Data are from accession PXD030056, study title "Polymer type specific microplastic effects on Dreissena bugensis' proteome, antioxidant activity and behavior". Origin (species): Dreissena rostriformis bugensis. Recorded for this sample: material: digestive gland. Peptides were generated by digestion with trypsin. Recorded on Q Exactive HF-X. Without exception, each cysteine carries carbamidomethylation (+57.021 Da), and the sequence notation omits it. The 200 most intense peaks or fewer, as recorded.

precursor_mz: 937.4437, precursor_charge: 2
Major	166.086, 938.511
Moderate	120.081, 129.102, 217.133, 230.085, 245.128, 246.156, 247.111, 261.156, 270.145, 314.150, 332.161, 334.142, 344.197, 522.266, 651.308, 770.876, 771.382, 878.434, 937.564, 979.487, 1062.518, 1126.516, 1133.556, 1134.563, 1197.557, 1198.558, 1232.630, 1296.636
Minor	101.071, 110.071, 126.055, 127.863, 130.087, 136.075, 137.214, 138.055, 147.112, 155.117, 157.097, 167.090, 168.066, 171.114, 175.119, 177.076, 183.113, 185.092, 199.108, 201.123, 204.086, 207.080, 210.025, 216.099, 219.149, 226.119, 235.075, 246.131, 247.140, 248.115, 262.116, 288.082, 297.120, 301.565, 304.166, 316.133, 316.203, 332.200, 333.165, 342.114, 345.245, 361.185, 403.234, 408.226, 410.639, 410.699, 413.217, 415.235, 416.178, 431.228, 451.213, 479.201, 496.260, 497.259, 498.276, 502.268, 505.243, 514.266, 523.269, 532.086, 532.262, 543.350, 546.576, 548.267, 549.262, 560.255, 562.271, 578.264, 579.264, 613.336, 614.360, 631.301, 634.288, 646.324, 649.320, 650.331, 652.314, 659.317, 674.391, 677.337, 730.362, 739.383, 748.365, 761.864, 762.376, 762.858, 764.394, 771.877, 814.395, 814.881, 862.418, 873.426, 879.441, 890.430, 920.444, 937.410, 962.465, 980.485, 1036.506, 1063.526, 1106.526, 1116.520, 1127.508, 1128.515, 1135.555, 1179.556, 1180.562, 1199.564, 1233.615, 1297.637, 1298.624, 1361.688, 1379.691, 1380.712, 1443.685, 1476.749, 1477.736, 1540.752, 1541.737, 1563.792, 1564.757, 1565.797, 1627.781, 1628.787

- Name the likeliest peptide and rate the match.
  VM[Oxidation]SPFVAM[Oxidation]TNIENFNK, 99%

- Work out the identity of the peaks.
  147.112 y1+, 261.156 y2+, 408.226 y3+, 522.266 y4+, 651.308 y5+, 764.394 y6+, 878.434 y7+, 979.487 y8+, 1126.516 y9+, 1197.557 y10+, 1296.636 y11+, 1443.685 y12+, 1540.752 y13+, 770.876 y13++, 1627.781 y14+, 814.395 y14++, 247.111 b2+, 334.142 b3+, 578.264 b5+, 677.337 b6+, 748.365 b7+, 129.102 y1-H2O+, 130.087 y1-NH3+, 505.243 y4-NH3+, 634.288 y5-NH3+, 962.465 y8-NH3+, 1062.518 y9-CH4SO+, 1133.556 y10-CH4SO+, 1179.556 y10-H2O+, 1232.630 y11-CH4SO+, 1379.691 y12-CH4SO+, 1476.749 y13-CH4SO+, 761.864 y13-H2O++, 762.376 y13-NH3++, 183.113 b2-CH4SO+, 270.145 b3-CH4SO+, 316.133 b3-H2O+, 514.266 b5-CH4SO+, 560.255 b5-H2O+, 613.336 b6-CH4SO+, 659.317 b6-H2O+, 730.362 b7-H2O+, 314.150 int. SPF-H2O, 332.161 int. SPF, 344.197 int. PFV, 415.235 int. PFVA, 431.228 int. SPFV, 562.271 int. PFVAM[Oxidation], 120.081 immonium F, 248.115 b2+ iso1, 333.165 int. SPF iso1, 523.269 y4+ iso1, 579.264 b5+ iso1, 652.314 y5+ iso1, 771.382 y13++ iso1, 771.877 y13++ iso2, 879.441 y7+ iso1, 980.485 y8+ iso1, 1063.526 y9-CH4SO+ iso1, 1134.563 y10-CH4SO+ iso1, 1180.562 y10-H2O+ iso1, 1198.558 y10+ iso1, 1199.564 y10+ iso2, 1297.637 y11+ iso1, 1628.787 y14+ iso1

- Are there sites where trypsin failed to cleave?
  No missed cleavages.

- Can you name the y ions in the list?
  y1, y2, y3, y4, y5, y6, y7, y8, y9, y10, y11, y12, y13 and y14.

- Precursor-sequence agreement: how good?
  Computed m/z 937.4448, giving -1.2 ppm error.

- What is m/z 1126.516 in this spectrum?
  The ion y9+ gives the peak at m/z 1126.516; it corresponds to the last 9 residues (MTNIENFNK), charge 1+.